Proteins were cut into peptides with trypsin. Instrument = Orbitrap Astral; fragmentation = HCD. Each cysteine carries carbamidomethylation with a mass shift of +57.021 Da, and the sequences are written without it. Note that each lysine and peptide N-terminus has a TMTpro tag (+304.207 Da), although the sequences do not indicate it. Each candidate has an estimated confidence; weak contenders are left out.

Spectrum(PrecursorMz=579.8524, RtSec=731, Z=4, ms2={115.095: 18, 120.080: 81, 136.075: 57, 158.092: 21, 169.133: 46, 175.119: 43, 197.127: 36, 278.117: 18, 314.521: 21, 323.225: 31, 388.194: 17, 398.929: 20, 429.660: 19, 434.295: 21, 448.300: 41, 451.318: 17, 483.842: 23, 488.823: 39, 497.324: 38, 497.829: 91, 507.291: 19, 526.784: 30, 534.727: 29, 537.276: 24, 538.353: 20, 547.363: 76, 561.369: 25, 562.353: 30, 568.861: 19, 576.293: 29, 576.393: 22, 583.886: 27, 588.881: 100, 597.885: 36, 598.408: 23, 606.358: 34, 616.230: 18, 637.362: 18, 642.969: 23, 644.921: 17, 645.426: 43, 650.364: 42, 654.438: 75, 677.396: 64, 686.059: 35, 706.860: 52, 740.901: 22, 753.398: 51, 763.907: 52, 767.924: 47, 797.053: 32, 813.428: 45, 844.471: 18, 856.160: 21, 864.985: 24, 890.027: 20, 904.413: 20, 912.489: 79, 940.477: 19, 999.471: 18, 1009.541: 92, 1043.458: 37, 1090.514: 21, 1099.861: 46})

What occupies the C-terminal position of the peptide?
R, arginine.

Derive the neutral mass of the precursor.
Mass (neutral) 2315.380 Da, computed as (m/z − 1.00728) × 4.

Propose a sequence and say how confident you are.
KASVVTLPVYLNFTR
ID confidence: confident

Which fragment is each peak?
120.080 Imm-F
136.075 Imm-Y
158.092 y1-NH3
169.133 int. PV-CO
175.119 y1
197.127 int. PV
448.300 b3++
488.823 b4-H2O++
497.829 b4++
537.276 y4
538.353 b5-H2O++
547.363 b5++
588.881 b6-H2O++
597.885 b6++
645.426 b7-H2O++
650.364 y5
654.438 b7++
813.428 y6
912.489 y7
1009.541 y8

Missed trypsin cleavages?
Uncut after K1; total 1.